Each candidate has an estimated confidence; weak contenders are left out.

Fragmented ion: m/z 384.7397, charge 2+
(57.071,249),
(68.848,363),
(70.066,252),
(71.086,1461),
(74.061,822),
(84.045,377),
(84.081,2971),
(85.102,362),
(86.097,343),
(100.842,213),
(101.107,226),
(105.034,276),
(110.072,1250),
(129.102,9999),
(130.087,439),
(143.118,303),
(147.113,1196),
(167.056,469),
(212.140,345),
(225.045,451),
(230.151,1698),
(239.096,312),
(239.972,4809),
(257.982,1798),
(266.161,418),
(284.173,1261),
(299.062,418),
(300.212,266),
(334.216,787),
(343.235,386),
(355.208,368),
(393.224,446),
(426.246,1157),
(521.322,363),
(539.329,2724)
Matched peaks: y1-18 129.102; imm(K-17) 84.081; y5 539.329; b2 230.151; y2 284.173; imm(H) 110.072; y1 147.113; y4 426.246; a1 74.061; y6^2 334.216; int(IAAH) 393.224; y1-17 130.087; y2-18 266.161; b3 343.235; y3 355.208; b2-18 212.140; imm(L/I) 86.097; imm(K) 101.107
Likeliest peptide: TKIAAHK (0.99)
PTMs: none | Chemical formula: C34H61N11O9 | Calculated monoisotopic mass: 767.4654 Da | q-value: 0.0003 | Protein's organism: Drosophila melanogaster | Observed mass: 767.465 Da | Stretches of unproven order: none

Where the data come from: The sample originates from Drosophila melanogaster. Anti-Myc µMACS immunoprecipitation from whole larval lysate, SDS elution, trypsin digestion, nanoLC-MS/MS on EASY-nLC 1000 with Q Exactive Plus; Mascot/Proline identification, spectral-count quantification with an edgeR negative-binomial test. Sample conditions: material: whole larvae lysate; extract: anti-Myc immunoprecipitation. The peptides result from digestion with trypsin.